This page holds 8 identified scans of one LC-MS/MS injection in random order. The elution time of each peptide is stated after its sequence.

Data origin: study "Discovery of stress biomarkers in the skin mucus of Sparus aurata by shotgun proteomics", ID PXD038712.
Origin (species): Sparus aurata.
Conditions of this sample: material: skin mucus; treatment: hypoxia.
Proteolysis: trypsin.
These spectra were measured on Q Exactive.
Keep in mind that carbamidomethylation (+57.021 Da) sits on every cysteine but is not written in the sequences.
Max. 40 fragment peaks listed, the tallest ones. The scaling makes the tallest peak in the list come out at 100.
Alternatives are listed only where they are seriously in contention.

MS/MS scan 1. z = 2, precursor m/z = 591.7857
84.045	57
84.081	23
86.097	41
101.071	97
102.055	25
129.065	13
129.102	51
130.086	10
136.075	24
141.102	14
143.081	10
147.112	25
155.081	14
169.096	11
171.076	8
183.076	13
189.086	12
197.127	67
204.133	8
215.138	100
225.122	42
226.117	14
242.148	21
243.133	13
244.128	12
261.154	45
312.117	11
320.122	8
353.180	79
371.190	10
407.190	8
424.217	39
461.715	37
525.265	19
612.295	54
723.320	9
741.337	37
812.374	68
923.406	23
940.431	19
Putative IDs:
#1 ELQAESTYNK (very high, 99%)
Fragment annotation:
m/z 147.112: y1
m/z 261.154: y2
m/z 424.217: y3
m/z 525.265: y4
m/z 612.295: y5
m/z 741.337: y6
m/z 812.374: y7
m/z 940.431: y8
m/z 243.133: b2
m/z 371.190: b3
m/z 129.102: y1-H2O
m/z 130.086: y1-NH3
m/z 244.128: y2-NH3
m/z 407.190: y3-NH3
m/z 723.320: y6-H2O
m/z 923.406: y8-NH3
m/z 461.715: y8-H2O^2
m/z 225.122: b2-H2O
m/z 353.180: b3-H2O
m/z 102.055: a1
m/z 215.138: a2
m/z 171.076: int(ST-H2O)
m/z 189.086: int(ST)
m/z 242.148: int(LQ)
m/z 84.045: immonium E-H2O
m/z 84.081: immonium K-NH3
m/z 86.097: immonium L/I
m/z 101.071: immonium Q
m/z 136.075: immonium Y
Retention time: 23.2 min

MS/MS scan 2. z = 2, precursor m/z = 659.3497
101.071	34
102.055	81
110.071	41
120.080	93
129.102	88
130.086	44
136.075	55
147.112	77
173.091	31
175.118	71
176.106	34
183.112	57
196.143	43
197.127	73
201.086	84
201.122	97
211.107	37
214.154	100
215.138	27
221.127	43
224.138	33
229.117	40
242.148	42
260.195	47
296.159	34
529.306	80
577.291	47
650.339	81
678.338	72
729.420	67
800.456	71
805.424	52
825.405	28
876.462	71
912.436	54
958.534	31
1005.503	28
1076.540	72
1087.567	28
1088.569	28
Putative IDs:
#1 QLAEASEDTILK (very high, 99%)
Fragment annotation:
m/z 147.112: y1
m/z 260.195: y2
m/z 805.424: y7
m/z 876.462: y8
m/z 1005.503: y9
m/z 1076.540: y10
m/z 242.148: b2
m/z 129.102: y1-H2O
m/z 130.086: y1-NH3
m/z 224.138: b2-H2O
m/z 296.159: b3-NH3
m/z 101.071: a1
m/z 214.154: a2
m/z 650.339: parent-H2O^2
m/z 102.055: immonium E
Retention time: 60.1 min

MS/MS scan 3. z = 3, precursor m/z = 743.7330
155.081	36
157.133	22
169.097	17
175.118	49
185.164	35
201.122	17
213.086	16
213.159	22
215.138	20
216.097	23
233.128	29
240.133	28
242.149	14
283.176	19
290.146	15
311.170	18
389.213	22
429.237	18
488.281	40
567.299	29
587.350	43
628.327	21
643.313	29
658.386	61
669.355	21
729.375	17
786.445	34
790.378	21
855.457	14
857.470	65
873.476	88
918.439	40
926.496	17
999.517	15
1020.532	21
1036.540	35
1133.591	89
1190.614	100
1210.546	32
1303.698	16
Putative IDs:
#1 IVNTTSAPAAIGPYSQAVVVDR (very high, 99%)
Fragment annotation:
m/z 175.118: y1
m/z 290.146: y2
m/z 389.213: y3
m/z 488.281: y4
m/z 587.350: y5
m/z 658.386: y6
m/z 786.445: y7
m/z 873.476: y8
m/z 1036.540: y9
m/z 1133.591: y10
m/z 567.299: y10^2
m/z 1190.614: y11
m/z 1303.698: y12
m/z 213.159: b2
m/z 855.457: b9
m/z 926.496: b10
m/z 669.355: b7-H2O
m/z 185.164: a2
m/z 155.081: int(GP)
m/z 169.097: int(AP)
m/z 216.097: int(NT)
m/z 240.133: int(APA)
m/z 242.149: int(AIG)
m/z 311.170: int(APAA)
Retention time: 96.5 min

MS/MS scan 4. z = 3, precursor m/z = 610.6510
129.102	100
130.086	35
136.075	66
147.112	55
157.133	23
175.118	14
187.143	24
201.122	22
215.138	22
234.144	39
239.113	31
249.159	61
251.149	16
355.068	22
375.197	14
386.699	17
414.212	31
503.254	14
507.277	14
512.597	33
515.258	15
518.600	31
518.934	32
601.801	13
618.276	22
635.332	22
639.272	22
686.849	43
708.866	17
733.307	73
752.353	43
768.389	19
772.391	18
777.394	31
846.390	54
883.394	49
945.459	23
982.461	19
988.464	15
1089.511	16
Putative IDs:
#1 YIHTLLTSEHQSSVSK (very high, 99%)
Fragment annotation:
m/z 147.112: y1
m/z 234.144: y2
m/z 507.277: y5
m/z 635.332: y6
m/z 772.391: y7
m/z 386.699: y7^2
m/z 988.464: y9
m/z 1089.511: y10
m/z 601.801: y11^2
m/z 708.866: y13^2
m/z 777.394: y14^2
m/z 518.600: y14^3
m/z 414.212: b3
m/z 515.258: b4
m/z 129.102: y1-H2O
m/z 130.086: y1-NH3
m/z 768.389: y14-H2O^2
m/z 249.159: a2
m/z 136.075: immonium Y
m/z 518.934: y14^3+i
Likely co-fragmented peptide: KHEEDIMVLDDQNNK (3+, m/z 609.96): y3 375.197, y4 503.254, b5 639.272, y6 733.307, b6 752.353, y7 846.390, b7 883.394, y8 945.459, b8 982.461
Retention time: 46.3 min

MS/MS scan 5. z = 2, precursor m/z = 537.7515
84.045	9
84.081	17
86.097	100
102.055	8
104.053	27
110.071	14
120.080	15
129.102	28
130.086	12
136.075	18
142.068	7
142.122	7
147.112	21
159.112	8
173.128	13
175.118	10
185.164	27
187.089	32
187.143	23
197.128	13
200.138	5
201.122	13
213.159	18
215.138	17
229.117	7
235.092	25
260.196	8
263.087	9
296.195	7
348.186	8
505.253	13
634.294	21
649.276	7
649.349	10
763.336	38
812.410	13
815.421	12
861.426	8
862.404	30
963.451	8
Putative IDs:
#1 MMYSTLNSK (very high, 99%)
Fragment annotation:
m/z 147.112: y1
m/z 348.186: y3
m/z 649.349: y6
m/z 812.410: y7
m/z 263.087: b2
m/z 129.102: y1-H2O
m/z 130.086: y1-NH3
m/z 235.092: a2
m/z 84.081: immonium K-NH3
m/z 86.097: immonium L/I
m/z 104.053: immonium M
m/z 136.075: immonium Y
Retention time: 38.4 min

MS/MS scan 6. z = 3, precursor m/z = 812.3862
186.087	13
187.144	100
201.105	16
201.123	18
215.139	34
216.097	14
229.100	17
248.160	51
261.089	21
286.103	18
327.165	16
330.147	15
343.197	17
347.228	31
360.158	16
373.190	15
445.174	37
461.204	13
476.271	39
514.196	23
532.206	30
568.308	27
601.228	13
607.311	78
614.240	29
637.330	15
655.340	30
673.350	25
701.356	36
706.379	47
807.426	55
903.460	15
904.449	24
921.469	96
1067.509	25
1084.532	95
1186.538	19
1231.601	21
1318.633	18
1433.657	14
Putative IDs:
#1 TLQGSVSPMTDSFYNTVMEVTK (very high, 99%)
Fragment annotation:
m/z 248.160: y2
m/z 347.228: y3
m/z 476.271: y4
m/z 607.311: y5
m/z 706.379: y6
m/z 807.426: y7
m/z 921.469: y8
m/z 1084.532: y9
m/z 1231.601: y10
m/z 1318.633: y11
m/z 1433.657: y12
m/z 215.139: b2
m/z 343.197: b3
m/z 673.350: b7
m/z 903.460: y8-H2O
m/z 904.449: y8-NH3
m/z 1067.509: y9-NH3
m/z 568.308: b6-H2O
m/z 655.340: b7-H2O
m/z 1186.538: b12-H2O
m/z 187.144: a2
m/z 186.087: int(QG)
m/z 201.105: int(PM-CO)
m/z 201.123: int(TV)
m/z 216.097: int(NT)
m/z 229.100: int(PM)
m/z 261.089: int(ME)
m/z 330.147: int(PMT)
m/z 360.158: int(VME)
m/z 445.174: int(PMTD)
m/z 461.204: int(TVME)
m/z 532.206: int(PMTDS)
Retention time: 143.9 min

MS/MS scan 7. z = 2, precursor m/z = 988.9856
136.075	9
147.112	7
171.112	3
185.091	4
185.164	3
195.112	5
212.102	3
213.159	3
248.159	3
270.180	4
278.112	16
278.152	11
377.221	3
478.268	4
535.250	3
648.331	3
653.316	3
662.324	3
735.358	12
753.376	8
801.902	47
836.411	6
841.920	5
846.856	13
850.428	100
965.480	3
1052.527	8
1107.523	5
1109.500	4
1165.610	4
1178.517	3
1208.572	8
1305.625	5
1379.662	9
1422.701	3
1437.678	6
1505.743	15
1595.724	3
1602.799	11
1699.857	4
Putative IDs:
#1 YNPPPNELSTESGLTVMK (very high, 99%)
Fragment annotation:
m/z 147.112: y1
m/z 278.152: y2
m/z 377.221: y3
m/z 478.268: y4
m/z 1052.527: y10
m/z 1165.610: y11
m/z 1505.743: y14
m/z 753.376: y14^2
m/z 1602.799: y15
m/z 801.902: y15^2
m/z 1699.857: y16
m/z 850.428: y16^2
m/z 278.112: b2
m/z 841.920: y16-NH3^2
m/z 171.112: int(GL)
m/z 195.112: int(PP)
m/z 212.102: int(NP)
m/z 535.250: int(PPPNE)
m/z 648.331: int(PPPNEL)
m/z 136.075: immonium Y
Likely co-fragmented peptide: VLSQLTQTGDVTPEQFSK (2+, m/z 989.51): b2 213.159, y7 836.411, y10 1107.523, y11 1208.572, y13 1437.678
Retention time: 89.8 min

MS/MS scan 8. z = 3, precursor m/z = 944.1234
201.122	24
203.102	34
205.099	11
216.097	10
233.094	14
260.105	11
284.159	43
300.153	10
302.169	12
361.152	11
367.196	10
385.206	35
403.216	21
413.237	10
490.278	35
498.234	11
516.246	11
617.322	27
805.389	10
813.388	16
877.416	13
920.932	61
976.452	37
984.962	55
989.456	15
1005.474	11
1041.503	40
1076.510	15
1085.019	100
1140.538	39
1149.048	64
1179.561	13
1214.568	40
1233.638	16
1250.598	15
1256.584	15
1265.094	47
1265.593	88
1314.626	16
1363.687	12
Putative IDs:
#1 TTVTMQSIQSQYNDIVMERDALMR (very high, 99%)
Fragment annotation:
m/z 490.278: y4
m/z 1233.638: y10
m/z 617.322: y10^2
m/z 813.388: y13^2
m/z 877.416: y14^2
m/z 920.932: y15^2
m/z 984.962: y16^2
m/z 1041.503: y17^2
m/z 1085.019: y18^2
m/z 1149.048: y19^2
m/z 1214.568: y20^2
m/z 1265.094: y21^2
m/z 1314.626: y22^2
m/z 203.102: b2
m/z 302.169: b3
m/z 403.216: b4
m/z 976.452: y16-NH3^2
m/z 1076.510: y18-NH3^2
m/z 1140.538: y19-NH3^2
m/z 1256.584: y21-NH3^2
m/z 284.159: b3-H2O
m/z 385.206: b4-H2O
m/z 516.246: b5-H2O
m/z 201.122: int(TV)
m/z 205.099: int(TM-CO)
m/z 216.097: int(QS)
m/z 233.094: int(TM)
m/z 260.105: int(MQ)
m/z 300.153: int(DAL)
m/z 361.152: int(TMQ)
m/z 1265.593: y21^2+i
Retention time: 139.5 min